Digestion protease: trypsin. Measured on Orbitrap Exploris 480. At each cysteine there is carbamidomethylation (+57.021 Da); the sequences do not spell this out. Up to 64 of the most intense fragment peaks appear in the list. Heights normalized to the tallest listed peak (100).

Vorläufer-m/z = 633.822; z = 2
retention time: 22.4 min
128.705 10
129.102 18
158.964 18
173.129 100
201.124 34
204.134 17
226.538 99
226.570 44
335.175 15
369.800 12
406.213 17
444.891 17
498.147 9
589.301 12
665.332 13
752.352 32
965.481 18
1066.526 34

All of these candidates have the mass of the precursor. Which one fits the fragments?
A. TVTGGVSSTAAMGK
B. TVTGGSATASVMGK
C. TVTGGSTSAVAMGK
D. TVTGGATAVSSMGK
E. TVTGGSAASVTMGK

Option: A; peptide: TVTGGVSSTAAMGK. Totals of matched b and y ions: 8 for A, 5 for B, 6 for C, 5 for D and 5 for E.

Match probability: 0.99
Ion assignments: y1-H2O at 129.10, a2 at 173.13, b2 at 201.12, y2 at 204.13, y3 at 335.18, y4 at 406.21, y7 at 665.33, y8 at 752.35, y11 at 965.48, y12 at 1066.53